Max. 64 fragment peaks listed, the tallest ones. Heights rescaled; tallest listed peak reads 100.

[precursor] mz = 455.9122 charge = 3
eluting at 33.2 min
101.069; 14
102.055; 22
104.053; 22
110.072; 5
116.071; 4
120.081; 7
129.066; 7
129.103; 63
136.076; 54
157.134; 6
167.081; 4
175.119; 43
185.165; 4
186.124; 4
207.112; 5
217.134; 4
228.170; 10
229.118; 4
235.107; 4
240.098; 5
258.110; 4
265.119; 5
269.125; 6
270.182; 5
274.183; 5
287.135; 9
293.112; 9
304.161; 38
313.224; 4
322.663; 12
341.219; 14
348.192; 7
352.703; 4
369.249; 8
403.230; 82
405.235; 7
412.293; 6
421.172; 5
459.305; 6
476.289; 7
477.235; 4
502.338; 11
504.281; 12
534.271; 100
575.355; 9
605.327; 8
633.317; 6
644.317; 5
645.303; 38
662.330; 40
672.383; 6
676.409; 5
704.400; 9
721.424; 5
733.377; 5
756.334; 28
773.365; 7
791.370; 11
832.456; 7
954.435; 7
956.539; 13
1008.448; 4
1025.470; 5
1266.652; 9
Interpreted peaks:
175.119  y1 +R
304.161  y2 +E
403.230  y3 +V
534.271  y4 +M
662.330  y5 +Q
791.370  y6 +E
954.435  y7 +Y
1025.470  y8 +A
1266.652  y10 +KL
228.170  b2 +VK
412.293  b4 +LA
575.355  b5 +Y
704.400  b6 +E
352.703  b6(2+)
832.456  b7 +Q
287.135  y2-NH3
644.317  y5-H2O
645.303  y5-NH3
322.663  y5-H2O(2+)
773.365  y6-H2O
1008.448  y8-NH3
207.112  int(AY-CO)
229.118  int(VE)
235.107  int(AY)
240.098  int(EQ-H2O)
258.110  int(EQ)
265.119  int(YE-CO)
293.112  int(YE)
313.224  int(KLA)
348.192  int(LAY)
421.172  int(YEQ)
476.289  int(KLAY)
477.235  int(LAYE)
102.055  imm(E)
104.053  imm(M)
136.076  imm(Y)
Assignment: VKLAYEQMVER
Confidence: very high, 99%
PTMs: none
Chemical formula: C60H100N16O18S
Calculated mass: 1364.7122 Da
Precursor error: +1.9 ppm
Share of listed intensity explained: 69%
Backbone bonds with an ion: 10 of 10
Source protein: SAC domain-containing protein (SMACR_01583, A0A8S9A2D9)
Residues: 349-359
Protein's organism: Sordaria macrospora
Neutral mass: 1364.715 Da

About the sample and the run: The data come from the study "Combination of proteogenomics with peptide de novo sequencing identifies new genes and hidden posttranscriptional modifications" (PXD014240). The sample material stems from Sordaria macrospora. The protease here was trypsin.